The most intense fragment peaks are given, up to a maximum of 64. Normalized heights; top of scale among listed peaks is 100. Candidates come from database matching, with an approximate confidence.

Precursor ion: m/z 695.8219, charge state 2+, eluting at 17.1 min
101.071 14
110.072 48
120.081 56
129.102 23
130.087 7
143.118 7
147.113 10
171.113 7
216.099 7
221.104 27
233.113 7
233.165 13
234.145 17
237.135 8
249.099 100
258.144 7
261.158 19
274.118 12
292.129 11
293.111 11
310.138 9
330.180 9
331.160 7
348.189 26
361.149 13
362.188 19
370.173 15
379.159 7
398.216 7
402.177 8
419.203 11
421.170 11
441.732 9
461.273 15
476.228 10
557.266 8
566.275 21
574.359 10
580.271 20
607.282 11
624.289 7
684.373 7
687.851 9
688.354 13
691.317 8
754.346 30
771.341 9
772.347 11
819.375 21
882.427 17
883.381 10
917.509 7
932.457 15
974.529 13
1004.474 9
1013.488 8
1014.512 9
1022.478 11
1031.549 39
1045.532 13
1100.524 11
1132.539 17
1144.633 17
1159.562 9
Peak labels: {"y2 +VD": 233.11, "y3 +H": 370.17, "y6 +HTY": 771.34, "b3 +GSF": 292.13, "b4 +S": 379.16, "b3-H2O": 274.12, "b4-H2O": 361.15, "immonium Q": 101.07, "immonium H": 110.07, "immonium F": 120.08}
Best match: GSFSIQHTYHVD (favoured)
Neutral mass: 1389.629 Da

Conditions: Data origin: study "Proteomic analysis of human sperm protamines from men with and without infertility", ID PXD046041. Sample from Homo sapiens. Enzyme: trypsin. Instrument of acquisition: Orbitrap Fusion Lumos.